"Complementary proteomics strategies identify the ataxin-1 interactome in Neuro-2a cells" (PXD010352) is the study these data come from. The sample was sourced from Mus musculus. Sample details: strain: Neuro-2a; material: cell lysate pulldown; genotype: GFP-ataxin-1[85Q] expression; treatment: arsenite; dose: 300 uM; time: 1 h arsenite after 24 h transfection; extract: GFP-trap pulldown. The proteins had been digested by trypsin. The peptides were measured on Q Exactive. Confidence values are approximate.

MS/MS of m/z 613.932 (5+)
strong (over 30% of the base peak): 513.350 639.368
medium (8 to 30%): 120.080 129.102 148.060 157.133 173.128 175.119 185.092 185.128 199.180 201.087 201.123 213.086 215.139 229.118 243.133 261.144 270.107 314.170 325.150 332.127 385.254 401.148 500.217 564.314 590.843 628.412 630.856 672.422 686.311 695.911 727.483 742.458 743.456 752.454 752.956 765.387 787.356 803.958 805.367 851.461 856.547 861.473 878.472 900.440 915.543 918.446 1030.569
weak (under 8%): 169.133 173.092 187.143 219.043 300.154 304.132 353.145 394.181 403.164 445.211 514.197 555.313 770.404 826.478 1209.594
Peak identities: internal AL-CO (157.133); internal EA-CO (173.092); y1 (175.119); internal AL (185.128); internal TL-CO (187.143); internal EA (201.087); internal LD-CO (201.123); internal TL (215.139); internal DC (219.043); internal LD (229.118); internal LE (243.133); internal ALD (300.154); internal LEA (314.170); internal LDC (332.127); y3 (385.254); b9-H2O^2 (394.181); internal ALDC (403.164); internal LDCI (445.211); y4 (513.350); y10^2 (590.843); y11-NH3^2 (630.856); y11^2 (639.368); b8-H2O (686.311); y12^2 (695.911); y13^2 (752.454); y13^2 isotope (752.956); b9-H2O (787.356); y14^2 (803.958); b9 (805.367); y7 (826.478); y15^2 (861.473); b10-H2O (900.440); b10 (918.446)
Putative peptide: KDGSASGTTLLEALDCILPPTRPTDKPLR (0.90)
Modifications: none
Molecular formula: C132H225N37O44S
Matched intensity: 60%
Backbone bonds with an ion: 12 of 28
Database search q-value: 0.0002
Protein match: Elongation factor 1-alpha 1 (Eef1a1, P10126)
Residues whose order the peaks leave open: K1-T9, L11-L14, P20-R22, P23-D25, P27-L28